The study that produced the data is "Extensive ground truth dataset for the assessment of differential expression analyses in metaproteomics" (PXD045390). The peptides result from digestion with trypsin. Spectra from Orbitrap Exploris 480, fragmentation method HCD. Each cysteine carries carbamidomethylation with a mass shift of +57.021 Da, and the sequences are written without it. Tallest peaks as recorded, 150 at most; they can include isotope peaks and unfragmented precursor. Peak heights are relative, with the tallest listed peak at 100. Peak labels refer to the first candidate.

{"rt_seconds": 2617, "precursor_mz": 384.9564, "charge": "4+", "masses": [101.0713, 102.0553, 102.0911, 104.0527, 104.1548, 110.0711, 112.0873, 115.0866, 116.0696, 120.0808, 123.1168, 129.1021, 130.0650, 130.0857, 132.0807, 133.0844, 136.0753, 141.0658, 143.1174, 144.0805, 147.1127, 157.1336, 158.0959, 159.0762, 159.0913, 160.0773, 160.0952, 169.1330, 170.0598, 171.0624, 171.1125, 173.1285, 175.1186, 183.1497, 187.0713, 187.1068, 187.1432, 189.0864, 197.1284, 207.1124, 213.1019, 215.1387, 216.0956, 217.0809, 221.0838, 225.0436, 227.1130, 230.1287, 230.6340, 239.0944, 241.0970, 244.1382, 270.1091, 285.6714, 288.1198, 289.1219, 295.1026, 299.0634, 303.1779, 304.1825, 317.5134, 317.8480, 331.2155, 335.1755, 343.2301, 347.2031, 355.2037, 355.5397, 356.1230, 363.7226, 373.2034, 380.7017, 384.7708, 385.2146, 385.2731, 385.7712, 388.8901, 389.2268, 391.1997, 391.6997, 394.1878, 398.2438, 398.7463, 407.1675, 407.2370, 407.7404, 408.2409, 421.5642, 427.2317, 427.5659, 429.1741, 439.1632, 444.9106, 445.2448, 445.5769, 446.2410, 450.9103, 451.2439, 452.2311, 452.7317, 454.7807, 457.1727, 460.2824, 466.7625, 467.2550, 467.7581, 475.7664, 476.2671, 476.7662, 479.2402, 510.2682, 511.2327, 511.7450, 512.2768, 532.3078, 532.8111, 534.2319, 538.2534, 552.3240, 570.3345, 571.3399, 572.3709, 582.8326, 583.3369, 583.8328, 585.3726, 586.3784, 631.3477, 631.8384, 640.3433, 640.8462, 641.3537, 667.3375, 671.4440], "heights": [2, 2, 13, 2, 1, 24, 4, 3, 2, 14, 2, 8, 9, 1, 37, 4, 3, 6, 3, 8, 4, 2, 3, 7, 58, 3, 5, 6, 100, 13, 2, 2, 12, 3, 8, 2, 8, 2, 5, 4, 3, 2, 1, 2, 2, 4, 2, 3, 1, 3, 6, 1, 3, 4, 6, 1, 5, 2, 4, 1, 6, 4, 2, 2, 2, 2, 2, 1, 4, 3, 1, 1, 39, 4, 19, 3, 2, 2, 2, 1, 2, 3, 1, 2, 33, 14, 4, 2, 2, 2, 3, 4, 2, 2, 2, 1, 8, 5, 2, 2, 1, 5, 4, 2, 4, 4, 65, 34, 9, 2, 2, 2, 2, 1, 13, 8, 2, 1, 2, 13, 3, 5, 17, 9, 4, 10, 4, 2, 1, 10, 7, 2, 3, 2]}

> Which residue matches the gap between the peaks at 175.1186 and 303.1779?
The gap equals 128.0593 and corresponds to glutamine (Q), which has a residue mass of 128.0586.

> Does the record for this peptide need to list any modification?
No modifications to list.

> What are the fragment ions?
475.7664 y8(2+), 159.0913 imm(W), 476.2671 y8(2+)+i, 407.2370 y7(2+), 110.0711 imm(H), 582.8326 y10(2+), 407.7404 y7(2+)+i, 532.3078 y9(2+), 570.3345 y5, 175.1186 y1, 640.3433 y11(2+), 476.7662 y8(2+)+2i, 583.3369 y10(2+)+i, 187.0713 int AD, 187.1432 int TI-28, 532.8111 y9(2+)+i, 450.9103 y12(3+), 640.8462 y11(2+)+i, 159.0762 int AD-28, 317.5134 y8(3+), 288.1198 int ADT, 160.0952 imm(W)+i, 451.2439 y12(3+)+i, 197.1284 int TI-18, 467.2550 y8-17(2+), 303.1779 y2, 408.2409 y7(2+)+2i, 317.8480 y8(3+)+i, 467.7581 y8-17(2+)+i, 112.0873 imm(R-17), 285.6714 y5(2+), 270.1091 int ADT-18, 571.3399 y5+i, 143.1174 int AV-28, 230.1287 a2, 363.7226 y6(2+), 217.0809 int DT, 215.1387 int TI, 427.2317 y11(3+), 355.2037 y9(3+), 641.3537 y11(2+)+2i, 388.8901 y10(3+), 466.7625 y8-18(2+), 189.0864 int DT-28, 171.1125 int AV, 427.5659 y11(3+)+i, 389.2268 y10(3+)+i, 101.0713 imm(Q), 631.8384 y11-17(2+), 380.7017 precursor-17(4+), 304.1825 y2+i, 355.5397 y9(3+)+i, 244.1382 int SR, 289.1219 int ADT+i

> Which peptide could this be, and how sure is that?
* WADTIHSRPAVQR (confidence 99%)

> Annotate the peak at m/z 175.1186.
mz=175.1186; ion=y1; description=the last residue (R), charge 1+